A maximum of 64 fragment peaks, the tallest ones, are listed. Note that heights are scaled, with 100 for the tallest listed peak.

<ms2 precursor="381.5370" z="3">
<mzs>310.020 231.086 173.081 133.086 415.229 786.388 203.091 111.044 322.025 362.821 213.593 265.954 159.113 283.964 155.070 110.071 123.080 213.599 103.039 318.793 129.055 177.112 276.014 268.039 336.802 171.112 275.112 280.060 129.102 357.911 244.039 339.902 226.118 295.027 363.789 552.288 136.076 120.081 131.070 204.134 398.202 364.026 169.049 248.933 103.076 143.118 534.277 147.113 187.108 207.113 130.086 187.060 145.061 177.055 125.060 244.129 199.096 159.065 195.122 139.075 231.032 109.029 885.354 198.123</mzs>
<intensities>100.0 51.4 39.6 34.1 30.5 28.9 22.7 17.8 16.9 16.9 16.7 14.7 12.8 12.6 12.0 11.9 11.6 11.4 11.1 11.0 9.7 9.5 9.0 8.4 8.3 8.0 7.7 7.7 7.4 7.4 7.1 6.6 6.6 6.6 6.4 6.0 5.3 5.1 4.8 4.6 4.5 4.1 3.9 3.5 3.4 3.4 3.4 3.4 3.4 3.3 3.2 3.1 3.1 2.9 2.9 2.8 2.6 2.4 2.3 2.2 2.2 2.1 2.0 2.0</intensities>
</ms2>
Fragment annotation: 415.229 -> y4+, 786.388 -> y7+, 110.071 -> Imm-H, 171.112 -> b2+, 129.102 -> y1-H2O+, 552.288 -> y5+, 120.081 -> Imm-F, 204.134 -> y2+, 398.202 -> y4-NH3+, 143.118 -> a2+, 147.113 -> y1+, 187.108 -> y2-NH3+, 130.086 -> y1-NH3+
Sequence: LGSVSFHPNGK
Confidence: near certain, 99%
PTMs: none | Calculated mass: 1141.5880 Da | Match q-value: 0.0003 | Protein's organism: Synechocystis sp. | Precursor neutral mass: 1141.589 Da | Residues the ladder does not order: L1-G2, S3-V4, S5-F6, P8-N9

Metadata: Taxonomy: Synechocystis sp. PCC 6803. The study combined ribosome profiling and deep proteomics to identify nested genes in the cyanobacterium Synechocystis sp. PCC 6803. FLAG-tagged proteins, including nested-gene products and their host-gene products, with sfGFP-FLAG as control, were expressed from a rhamnose-inducible plasmid and subjected to anti-FLAG co-immunoprecipitation in triplicate. High-density culture, rhamnose induction 24 h, bead lysis, DDM solubilisation, anti-FLAG M2 co-IP, FLAG peptide elution; Lys-C/trypsin digestion, StageTip cleanup; EASY-nLC 1200 C18 36 min gradient, Q Exactive HF DDA top7 HCD. Conditions of this sample: strain: PCC 6803 wild type; material: cells; genotype: wild type carrying rhamnose-inducible FLAG-tagged protein plasmid; medium: CD medium, high-density cultivation; time: 24 h after rhamnose induction; extract: anti-FLAG co-immunoprecipitation eluate. The proteins were cleaved with trypsin. Source instrument: Q Exactive HF. The peak lists were processed by MaxQuant, which moves fragments of known charge to their 1+ m/z.